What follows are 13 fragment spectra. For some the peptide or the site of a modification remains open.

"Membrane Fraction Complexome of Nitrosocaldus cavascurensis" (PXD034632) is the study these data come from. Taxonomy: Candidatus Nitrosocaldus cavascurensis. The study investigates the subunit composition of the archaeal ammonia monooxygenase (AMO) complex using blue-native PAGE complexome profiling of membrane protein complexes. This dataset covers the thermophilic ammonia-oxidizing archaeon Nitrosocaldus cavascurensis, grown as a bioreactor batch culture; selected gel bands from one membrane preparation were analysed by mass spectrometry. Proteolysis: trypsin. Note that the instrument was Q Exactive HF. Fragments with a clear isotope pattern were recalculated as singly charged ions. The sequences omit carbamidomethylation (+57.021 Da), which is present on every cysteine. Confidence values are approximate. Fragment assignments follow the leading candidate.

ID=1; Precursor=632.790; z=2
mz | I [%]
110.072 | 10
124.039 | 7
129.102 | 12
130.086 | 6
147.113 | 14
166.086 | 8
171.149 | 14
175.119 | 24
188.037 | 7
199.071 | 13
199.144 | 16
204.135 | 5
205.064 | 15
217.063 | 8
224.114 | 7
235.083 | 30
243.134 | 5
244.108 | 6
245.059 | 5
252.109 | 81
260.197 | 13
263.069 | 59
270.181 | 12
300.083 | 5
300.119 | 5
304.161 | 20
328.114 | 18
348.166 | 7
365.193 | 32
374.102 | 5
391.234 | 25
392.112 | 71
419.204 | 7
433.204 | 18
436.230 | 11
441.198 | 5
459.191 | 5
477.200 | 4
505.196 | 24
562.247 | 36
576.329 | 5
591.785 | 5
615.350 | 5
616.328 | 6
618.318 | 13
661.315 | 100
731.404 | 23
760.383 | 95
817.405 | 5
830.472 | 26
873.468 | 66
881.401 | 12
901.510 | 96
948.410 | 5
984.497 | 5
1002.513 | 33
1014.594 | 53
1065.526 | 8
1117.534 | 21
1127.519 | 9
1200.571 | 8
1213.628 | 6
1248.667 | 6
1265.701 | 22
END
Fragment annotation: 175.119: y1, 304.161: y2, 433.204: y3, 562.247: y4
Best hit: [Acetyl]-M[Oxidation]LGELTEEER
Conf.: strong
Competing matches: nothing close
Chemical formula: C51H85N13O22S
Theoretical neutral mass: 1263.5653 Da
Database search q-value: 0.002
Protein's organism: Candidatus Nitrosocaldus

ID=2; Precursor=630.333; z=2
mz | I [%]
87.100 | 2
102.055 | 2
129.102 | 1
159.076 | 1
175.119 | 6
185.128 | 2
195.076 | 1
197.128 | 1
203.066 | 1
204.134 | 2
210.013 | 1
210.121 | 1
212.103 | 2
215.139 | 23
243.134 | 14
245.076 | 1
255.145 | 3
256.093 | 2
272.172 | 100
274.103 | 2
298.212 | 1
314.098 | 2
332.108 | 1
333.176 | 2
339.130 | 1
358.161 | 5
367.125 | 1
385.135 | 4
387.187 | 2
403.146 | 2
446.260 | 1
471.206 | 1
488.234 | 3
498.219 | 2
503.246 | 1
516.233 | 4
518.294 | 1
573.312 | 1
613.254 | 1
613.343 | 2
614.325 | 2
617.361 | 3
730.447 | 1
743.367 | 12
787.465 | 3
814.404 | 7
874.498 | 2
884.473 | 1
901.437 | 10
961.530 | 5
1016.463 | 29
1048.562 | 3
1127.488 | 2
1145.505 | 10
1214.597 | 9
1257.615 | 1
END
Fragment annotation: 175.119: y1, 518.294: y4, 617.361: y5, 730.447: y6, 787.465: y7, 874.498: y8, 961.530: y9, 1048.562: y10, 573.312: y11²⁺, 212.103: b2, 195.076: b2-NH3, 102.055: immonium E
Best hit: NPSSSGIVEITR
Conf.: strong
Competing matches: nothing close
Chemical formula: C52H90N16O20
Theoretical neutral mass: 1258.6517 Da
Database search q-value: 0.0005
Protein's organism: Candidatus Nitrosocaldus

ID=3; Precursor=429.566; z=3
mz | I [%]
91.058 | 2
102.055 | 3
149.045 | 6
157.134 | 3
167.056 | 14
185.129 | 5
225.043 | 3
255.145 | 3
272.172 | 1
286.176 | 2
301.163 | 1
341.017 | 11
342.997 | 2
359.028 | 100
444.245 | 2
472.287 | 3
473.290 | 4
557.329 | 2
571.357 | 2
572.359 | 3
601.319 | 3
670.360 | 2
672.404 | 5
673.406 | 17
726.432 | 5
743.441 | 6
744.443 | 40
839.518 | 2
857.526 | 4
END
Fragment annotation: 601.319: y5, 301.163: y5²⁺, 444.245: b4, 557.329: b5, 102.055: immonium E
Best hit: KSIDIEPLEDK
Conf.: strong
Competing matches: nothing close
Chemical formula: C56H95N13O21
Theoretical neutral mass: 1285.6765 Da
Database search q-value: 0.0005
Protein's organism: Candidatus Nitrosocaldus

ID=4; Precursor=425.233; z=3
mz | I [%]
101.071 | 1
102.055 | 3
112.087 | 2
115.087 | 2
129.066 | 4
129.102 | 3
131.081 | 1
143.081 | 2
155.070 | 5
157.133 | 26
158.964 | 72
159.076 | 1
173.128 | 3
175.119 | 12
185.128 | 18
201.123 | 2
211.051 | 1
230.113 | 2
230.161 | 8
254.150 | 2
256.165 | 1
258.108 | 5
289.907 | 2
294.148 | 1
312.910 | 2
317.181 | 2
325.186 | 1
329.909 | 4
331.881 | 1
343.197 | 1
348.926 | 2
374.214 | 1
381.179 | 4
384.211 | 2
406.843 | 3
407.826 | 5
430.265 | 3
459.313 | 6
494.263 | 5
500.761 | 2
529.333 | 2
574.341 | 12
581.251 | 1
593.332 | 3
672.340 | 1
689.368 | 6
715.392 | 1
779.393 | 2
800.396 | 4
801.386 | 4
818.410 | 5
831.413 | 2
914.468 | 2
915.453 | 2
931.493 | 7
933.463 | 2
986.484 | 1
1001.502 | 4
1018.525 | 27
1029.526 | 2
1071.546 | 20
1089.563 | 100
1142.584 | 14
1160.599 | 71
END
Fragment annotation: 175.119: y1, 459.313: y3, 230.161: y3²⁺, 574.341: y4, 689.368: y5, 818.410: y6, 931.493: y7, 1018.525: y8, 1089.563: y9, 1160.599: y10, 185.128: b2, 256.165: b3, 343.197: b4, 672.340: y5-NH3, 800.396: y6-H2O, 801.386: y6-NH3, 914.468: y7-NH3, 1001.502: y8-NH3, 500.761: y8-H2O²⁺, 1071.546: y9-H2O, 1142.584: y10-H2O, 325.186: b4-H2O, 157.133: a2, 115.087: internal AA-CO, 131.081: internal AS-CO, 143.081: internal AA, 159.076: internal AS, 173.128: internal SI-CO, 201.123: internal SI, 230.113: internal AAS, 102.055: immonium E, 112.087: immonium R-NH3
Best hit: LAASIEDDKRR
Conf.: very strong
Competing matches: nothing close
Chemical formula: C52H92N18O19
Theoretical neutral mass: 1272.6786 Da
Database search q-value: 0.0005
Protein's organism: Candidatus Nitrosocaldus

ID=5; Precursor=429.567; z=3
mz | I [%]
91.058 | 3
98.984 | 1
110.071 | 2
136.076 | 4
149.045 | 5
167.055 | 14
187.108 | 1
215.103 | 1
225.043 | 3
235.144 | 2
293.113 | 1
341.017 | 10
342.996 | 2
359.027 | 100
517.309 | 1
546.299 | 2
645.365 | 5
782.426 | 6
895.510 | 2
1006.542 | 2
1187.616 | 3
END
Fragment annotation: 517.309: y4, 645.365: y5, 782.426: y6, 895.510: y7, 1187.616: y9, 1006.542: y8-H2O, 235.144: a2, 110.071: immonium H, 136.076: immonium Y
Best hit: VYEIHQQITR
Conf.: strong
Competing matches: nothing close
Chemical formula: C57H91N17O17
Theoretical neutral mass: 1285.6779 Da
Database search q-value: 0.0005
Protein's organism: Candidatus Nitrosocaldus

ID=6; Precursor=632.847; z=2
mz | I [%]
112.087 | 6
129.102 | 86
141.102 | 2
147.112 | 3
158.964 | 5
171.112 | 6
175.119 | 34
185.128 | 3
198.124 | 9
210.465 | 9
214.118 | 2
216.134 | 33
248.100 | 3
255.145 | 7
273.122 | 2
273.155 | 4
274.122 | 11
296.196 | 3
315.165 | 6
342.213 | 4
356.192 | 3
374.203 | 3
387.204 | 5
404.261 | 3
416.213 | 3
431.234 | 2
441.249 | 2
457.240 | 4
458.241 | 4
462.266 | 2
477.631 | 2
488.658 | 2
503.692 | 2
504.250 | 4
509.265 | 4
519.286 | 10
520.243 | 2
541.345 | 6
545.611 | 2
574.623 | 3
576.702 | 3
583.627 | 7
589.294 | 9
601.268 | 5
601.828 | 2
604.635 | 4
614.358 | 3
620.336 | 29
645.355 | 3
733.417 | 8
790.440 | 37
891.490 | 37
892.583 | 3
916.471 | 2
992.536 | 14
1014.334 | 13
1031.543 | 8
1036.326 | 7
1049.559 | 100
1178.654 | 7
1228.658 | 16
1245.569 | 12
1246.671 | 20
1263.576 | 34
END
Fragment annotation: 175.119: y1, 462.266: y4, 519.286: y5, 620.336: y6, 733.417: y7, 790.440: y8, 891.490: y9, 992.536: y10, 1049.559: y11, 216.134: b2, 273.155: b3, 374.203: b4, 645.355: b7, 1031.543: y11-H2O, 198.124: b2-H2O, 255.145: b3-H2O, 356.192: b4-H2O, 457.240: b5-H2O, 171.112: internal GI, 112.087: immonium R-NH3
Best hit: SKGTTGITGSLSR
Conf.: very strong
Competing matches: nothing close
Chemical formula: C51H93N17O20
Theoretical neutral mass: 1263.6783 Da
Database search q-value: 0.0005
Protein's organism: Candidatus Nitrosocaldus

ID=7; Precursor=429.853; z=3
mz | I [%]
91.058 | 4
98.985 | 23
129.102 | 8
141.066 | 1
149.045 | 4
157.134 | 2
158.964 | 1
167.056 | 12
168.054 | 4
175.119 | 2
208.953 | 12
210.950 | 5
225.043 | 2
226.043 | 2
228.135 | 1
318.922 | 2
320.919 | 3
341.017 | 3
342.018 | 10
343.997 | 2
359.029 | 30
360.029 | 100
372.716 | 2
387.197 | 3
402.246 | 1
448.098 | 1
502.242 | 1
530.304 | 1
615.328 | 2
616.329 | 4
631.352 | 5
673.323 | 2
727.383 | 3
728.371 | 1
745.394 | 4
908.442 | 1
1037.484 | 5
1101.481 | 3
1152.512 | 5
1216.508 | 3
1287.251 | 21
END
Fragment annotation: 175.119: y1, 1101.481: y8, 1216.508: y9, 908.442: y7-CH4SO, 1037.484: y8-CH4SO, 1152.512: y9-CH4SO
Best hit: ADERYEAM[Oxidation]MR
Conf.: weak
Competing matches: ADERYEAMM[Oxidation]R - very weak
Protein's organism: Candidatus Nitrosocaldus

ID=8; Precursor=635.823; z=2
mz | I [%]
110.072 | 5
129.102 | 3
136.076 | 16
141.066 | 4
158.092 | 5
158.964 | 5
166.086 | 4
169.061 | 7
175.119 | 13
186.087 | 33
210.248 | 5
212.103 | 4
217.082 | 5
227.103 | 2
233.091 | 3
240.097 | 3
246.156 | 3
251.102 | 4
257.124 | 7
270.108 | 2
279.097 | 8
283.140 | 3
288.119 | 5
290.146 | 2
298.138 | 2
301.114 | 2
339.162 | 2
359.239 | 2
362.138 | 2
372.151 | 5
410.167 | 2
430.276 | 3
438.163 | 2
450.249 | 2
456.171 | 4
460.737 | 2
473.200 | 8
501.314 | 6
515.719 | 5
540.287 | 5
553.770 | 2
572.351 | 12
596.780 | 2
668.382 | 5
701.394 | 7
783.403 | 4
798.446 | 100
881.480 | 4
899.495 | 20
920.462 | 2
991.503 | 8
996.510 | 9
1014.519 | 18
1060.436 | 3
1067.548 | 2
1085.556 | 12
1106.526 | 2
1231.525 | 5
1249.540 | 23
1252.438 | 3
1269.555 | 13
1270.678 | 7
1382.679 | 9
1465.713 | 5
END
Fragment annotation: 175.119: y1, 246.156: y2, 359.239: y3, 430.276: y4, 501.314: y5, 572.351: y6, 701.394: y7, 798.446: y8, 899.495: y9, 450.249: y9²⁺, 1014.519: y10, 1085.556: y11, 186.087: b2, 257.124: b3, 372.151: b4, 473.200: b5, 881.480: y9-H2O, 996.510: y10-H2O, 1067.548: y11-H2O, 169.061: b2-NH3, 240.097: b3-NH3, 456.171: b5-NH3, 158.092: a2, 217.082: internal DT, 227.103: internal PE, 270.108: internal ADT-H2O, 288.119: internal ADT, 298.138: internal PEA, 301.114: internal NAD
Best hit: ANADTPEAAAIAR
Conf.: very strong
Competing matches: nothing close
Chemical formula: C52H87N17O20
Theoretical neutral mass: 1269.6313 Da
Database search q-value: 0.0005
Protein's organism: Candidatus Nitrosocaldus

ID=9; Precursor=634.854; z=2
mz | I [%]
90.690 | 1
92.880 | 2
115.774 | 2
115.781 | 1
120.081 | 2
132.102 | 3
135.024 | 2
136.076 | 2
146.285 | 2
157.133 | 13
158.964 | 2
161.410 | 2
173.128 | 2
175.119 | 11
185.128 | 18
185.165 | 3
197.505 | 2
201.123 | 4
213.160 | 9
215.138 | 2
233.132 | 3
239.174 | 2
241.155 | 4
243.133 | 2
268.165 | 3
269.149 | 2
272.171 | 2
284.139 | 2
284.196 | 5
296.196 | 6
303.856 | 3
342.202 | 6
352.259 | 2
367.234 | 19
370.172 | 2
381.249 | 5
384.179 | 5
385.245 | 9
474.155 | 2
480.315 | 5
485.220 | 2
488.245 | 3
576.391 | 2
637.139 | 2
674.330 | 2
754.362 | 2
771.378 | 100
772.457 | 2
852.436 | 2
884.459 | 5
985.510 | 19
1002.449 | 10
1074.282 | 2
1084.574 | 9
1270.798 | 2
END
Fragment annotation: 175.119: y1, 488.245: y4, 674.330: y5, 771.378: y6, 884.459: y7, 985.510: y8, 1084.574: y9, 185.128: b2, 284.196: b3, 385.245: b4, 370.172: y3-NH3, 367.234: b4-H2O, 480.315: b5-H2O, 157.133: a2, 173.128: internal VT-CO, 185.165: internal IV-CO, 201.123: internal VT, 213.160: internal IV, 215.138: internal TL, 284.139: internal PW
Best hit: AIVTLPWTPDR
Conf.: very strong
Competing matches: nothing close
Chemical formula: C59H93N15O16
Theoretical neutral mass: 1267.6925 Da
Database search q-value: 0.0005
Protein's organism: Candidatus Nitrosocaldus

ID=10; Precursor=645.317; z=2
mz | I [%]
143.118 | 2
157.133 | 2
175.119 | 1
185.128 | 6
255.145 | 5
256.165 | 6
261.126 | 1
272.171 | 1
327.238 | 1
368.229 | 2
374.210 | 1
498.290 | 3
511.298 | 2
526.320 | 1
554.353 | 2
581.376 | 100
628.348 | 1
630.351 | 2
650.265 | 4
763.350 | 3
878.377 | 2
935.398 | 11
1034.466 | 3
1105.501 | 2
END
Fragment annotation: 175.119: y1, 650.265: y5, 763.350: y6, 878.377: y7, 935.398: y8, 1034.466: y9, 1105.501: y10, 185.128: b2, 256.165: b3, 157.133: a2
Best hit: LAAVGDISCNNR
Conf.: very strong
Competing matches: nothing close
Chemical formula: C51H88N18O19S
Theoretical neutral mass: 1288.6194 Da
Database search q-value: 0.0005
Protein's organism: Candidatus Nitrosocaldus

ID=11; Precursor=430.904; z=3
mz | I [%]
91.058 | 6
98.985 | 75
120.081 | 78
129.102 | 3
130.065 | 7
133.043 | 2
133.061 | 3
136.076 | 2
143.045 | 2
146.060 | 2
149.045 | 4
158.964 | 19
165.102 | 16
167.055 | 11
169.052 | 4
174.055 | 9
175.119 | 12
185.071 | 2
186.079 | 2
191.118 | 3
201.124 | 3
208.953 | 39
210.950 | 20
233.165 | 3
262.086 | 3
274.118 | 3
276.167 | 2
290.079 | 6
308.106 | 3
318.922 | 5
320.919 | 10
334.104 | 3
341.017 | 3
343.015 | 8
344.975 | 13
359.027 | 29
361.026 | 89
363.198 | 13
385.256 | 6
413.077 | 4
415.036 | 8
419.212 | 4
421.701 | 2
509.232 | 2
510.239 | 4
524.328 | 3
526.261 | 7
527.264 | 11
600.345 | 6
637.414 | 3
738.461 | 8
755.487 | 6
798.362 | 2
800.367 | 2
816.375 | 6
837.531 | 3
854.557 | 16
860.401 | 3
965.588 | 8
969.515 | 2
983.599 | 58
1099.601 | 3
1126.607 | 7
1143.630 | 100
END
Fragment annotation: 175.119: y1, 385.256: y3, 755.487: y6, 854.557: y7, 983.599: y8, 1143.630: y9, 308.106: b2, 524.328: y4-NH3, 637.414: y5-NH3, 738.461: y6-NH3, 837.531: y7-NH3, 965.588: y8-H2O, 1126.607: y9-NH3, 120.081: immonium F, 133.043: immonium C(cam)
Best hit: FCEVTLRPLR
Conf.: very strong
Competing matches: nothing close
Chemical formula: C57H95N17O15S
Theoretical neutral mass: 1289.6914 Da
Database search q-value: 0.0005
Protein's organism: Candidatus Nitrosocaldus

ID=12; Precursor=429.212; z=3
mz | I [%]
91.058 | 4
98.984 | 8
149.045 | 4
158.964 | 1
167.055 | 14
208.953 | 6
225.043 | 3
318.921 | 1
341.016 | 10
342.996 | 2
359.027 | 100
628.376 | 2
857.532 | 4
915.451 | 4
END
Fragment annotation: 915.451: y7
Best hit: CPLPQEEEKR
Conf.: weak
Competing matches: nothing close

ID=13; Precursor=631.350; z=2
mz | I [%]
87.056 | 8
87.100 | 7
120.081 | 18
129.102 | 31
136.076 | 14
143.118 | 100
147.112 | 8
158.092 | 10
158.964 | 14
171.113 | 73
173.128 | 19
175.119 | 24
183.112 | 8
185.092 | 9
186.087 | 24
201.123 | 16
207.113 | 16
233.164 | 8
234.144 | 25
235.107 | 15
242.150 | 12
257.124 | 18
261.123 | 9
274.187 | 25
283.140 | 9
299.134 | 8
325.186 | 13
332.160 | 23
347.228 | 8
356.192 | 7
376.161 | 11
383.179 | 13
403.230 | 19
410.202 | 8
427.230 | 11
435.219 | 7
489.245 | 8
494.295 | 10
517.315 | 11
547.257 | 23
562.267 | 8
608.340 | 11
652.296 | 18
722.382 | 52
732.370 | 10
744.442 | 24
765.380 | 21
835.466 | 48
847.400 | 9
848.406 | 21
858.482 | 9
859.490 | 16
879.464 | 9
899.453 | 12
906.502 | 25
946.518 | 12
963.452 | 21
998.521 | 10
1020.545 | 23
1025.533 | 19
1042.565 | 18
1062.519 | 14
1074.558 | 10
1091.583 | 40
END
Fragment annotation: 147.112: y1, 234.144: y2, 347.228: y3, 494.295: y4, 608.340: y5, 722.382: y6, 835.466: y7, 906.502: y8, 1020.545: y9, 1091.583: y10, 171.113: b2, 242.150: b3, 356.192: b4, 427.230: b5, 129.102: y1-H2O, 1074.558: y10-NH3, 410.202: b5-NH3, 143.118: a2, 158.092: internal AN-CO, 173.128: internal IS-CO, 183.112: internal IS-H2O, 186.087: internal AN, 201.123: internal IS, 257.124: internal ANA, 376.161: internal NNF, 489.245: internal INNF, 87.056: immonium N, 120.081: immonium F
Best hit: AVANAINNFISK
Conf.: very strong
Competing matches: nothing close
Chemical formula: C56H92N16O17
Theoretical neutral mass: 1260.6826 Da
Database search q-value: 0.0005
Protein's organism: Candidatus Nitrosocaldus